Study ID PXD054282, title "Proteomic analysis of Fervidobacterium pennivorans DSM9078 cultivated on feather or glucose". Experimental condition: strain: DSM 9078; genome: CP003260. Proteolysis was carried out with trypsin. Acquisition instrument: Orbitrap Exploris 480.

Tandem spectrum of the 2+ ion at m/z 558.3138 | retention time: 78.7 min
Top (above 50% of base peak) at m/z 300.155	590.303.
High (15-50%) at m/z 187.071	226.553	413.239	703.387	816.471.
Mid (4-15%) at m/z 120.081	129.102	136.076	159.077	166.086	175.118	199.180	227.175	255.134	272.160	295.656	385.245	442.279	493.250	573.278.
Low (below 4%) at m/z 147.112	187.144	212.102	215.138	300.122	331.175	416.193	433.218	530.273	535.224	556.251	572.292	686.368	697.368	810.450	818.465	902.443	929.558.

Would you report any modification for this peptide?
No, there is none to report.

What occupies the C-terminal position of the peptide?
Arginine (R)

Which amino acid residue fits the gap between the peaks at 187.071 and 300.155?
The difference is 113.084, which corresponds to leucine or isoleucine (L/I), residue mass 113.084.

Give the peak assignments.
120.08 is imm. F, 159.08 is a2, 175.12 is y1, 187.07 is b2, 199.18 is LI-CO internal, 212.10 is PGG internal, 227.18 is LI internal, 272.16 is a3, 295.66 is y6 2+, 300.16 is b3, 385.25 is a4, 413.24 is b4, 416.19 is PGGFG internal, 493.25 is y5, 573.28 is y6-NH3, 590.30 is y6, 703.39 is y7, 816.47 is y8, 929.56 is y9

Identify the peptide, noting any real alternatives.
DALIIPGGFGR, probability 0.99

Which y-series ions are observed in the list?
y1, y5, y6, y7, y8 and y9.